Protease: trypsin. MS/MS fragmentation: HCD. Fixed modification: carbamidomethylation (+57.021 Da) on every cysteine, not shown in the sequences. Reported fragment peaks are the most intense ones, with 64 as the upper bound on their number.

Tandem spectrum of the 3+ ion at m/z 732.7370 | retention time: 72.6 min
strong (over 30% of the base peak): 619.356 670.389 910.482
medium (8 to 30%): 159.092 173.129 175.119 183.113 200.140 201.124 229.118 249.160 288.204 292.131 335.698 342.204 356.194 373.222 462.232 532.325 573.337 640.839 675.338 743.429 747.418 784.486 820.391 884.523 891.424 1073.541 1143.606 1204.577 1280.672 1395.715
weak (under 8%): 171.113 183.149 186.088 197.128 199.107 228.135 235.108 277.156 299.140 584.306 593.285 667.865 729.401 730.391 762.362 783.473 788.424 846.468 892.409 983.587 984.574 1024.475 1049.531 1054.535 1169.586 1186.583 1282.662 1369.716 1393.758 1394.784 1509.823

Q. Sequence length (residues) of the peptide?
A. 19 residues long.

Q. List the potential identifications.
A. LDLYANILHCVTIPTVPTR
Reliability: 0.99
Alternative assignments: none

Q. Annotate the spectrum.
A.
m/z 171.113: int PT-CO
m/z 175.119: y1
m/z 186.088: int AN
m/z 197.128: int VP
m/z 199.107: int PT
m/z 201.124: a2
m/z 228.135: y4-NH3 2+
m/z 229.118: b2
m/z 235.108: int YA
m/z 249.160: int LY-CO
m/z 277.156: int LY
m/z 335.698: y6 2+
m/z 342.204: b3
m/z 356.194: y3-NH3
m/z 373.222: y3
m/z 462.232: int LYAN
m/z 573.337: y5
m/z 640.839: y11 2+
m/z 670.389: y6
m/z 783.473: y7
m/z 846.468: y15 2+
m/z 884.523: y8
m/z 983.587: y9
m/z 1143.606: y10
m/z 1280.672: y11
m/z 1393.758: y12
m/z 1395.715: b12-H2O

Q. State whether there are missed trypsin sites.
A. No missed sites.

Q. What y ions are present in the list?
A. y1, y3, y5, y6, y7, y8, y9, y10, y11, y12 and y15.